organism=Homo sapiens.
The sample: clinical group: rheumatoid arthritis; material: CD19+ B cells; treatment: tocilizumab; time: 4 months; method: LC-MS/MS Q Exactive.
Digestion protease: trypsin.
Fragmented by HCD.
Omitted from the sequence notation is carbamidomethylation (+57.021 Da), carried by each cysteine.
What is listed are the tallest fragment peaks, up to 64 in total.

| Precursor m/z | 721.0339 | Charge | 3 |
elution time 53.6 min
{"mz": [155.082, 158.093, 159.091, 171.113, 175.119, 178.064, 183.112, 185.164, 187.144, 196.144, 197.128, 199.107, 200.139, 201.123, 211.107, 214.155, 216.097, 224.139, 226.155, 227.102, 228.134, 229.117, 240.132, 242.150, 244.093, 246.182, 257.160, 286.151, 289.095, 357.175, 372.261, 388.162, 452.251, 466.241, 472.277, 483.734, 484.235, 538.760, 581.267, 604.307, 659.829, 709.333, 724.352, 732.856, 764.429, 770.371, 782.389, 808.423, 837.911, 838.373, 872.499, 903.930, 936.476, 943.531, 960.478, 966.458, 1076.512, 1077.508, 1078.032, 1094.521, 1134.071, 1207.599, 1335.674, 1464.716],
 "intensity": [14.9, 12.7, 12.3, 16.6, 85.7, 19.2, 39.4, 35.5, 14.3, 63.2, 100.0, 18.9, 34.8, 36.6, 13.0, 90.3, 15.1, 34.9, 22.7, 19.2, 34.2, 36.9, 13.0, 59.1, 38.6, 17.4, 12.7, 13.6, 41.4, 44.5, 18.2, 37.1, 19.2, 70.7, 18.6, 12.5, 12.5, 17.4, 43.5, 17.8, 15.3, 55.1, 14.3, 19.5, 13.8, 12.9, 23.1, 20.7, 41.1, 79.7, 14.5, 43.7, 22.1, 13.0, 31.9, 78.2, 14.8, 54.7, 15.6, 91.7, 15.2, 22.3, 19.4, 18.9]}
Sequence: QLLDQVEQIQKEQDYQR [strong]
Formula: C92H149N27O33
Calculated mass: 2160.0811 Da
Measured neutral mass: 2160.080 Da
Order taken from the database: Q1-L2, D4-Q5, Y15-Q16
Ions assigned: 158.093 [y1-NH3], 175.119 [y1], 200.139 [QV-CO internal], 201.123 [LD-CO internal], 214.155 [a2], 216.097 [DQ-CO internal], 224.139 [b2-H2O], 228.134 [QV internal], 229.117 [LD internal], 242.150 [b2], 244.093 [DQ internal], 257.160 [QK internal], 286.151 [y2-NH3], 357.175 [LDQ internal], 452.251 [b4-H2O], 466.241 [y3], 483.734 [y7++], 484.235 [y7++ M+1], 538.760 [y8-H2O++], 581.267 [y4], 604.307 [y9++], 659.829 [y10-NH3++], 709.333 [y5], 724.352 [y11-NH3++], 732.856 [y11++], 782.389 [y12++], 808.423 [b7-H2O], 837.911 [y13-NH3++], 838.373 [y6], 903.930 [y14++], 936.476 [b8-H2O], 960.478 [y15++], 966.458 [y7], 1076.512 [y8-H2O], 1077.508 [y8-NH3], 1094.521 [y8], 1207.599 [y9], 1335.674 [y10], 1464.716 [y11]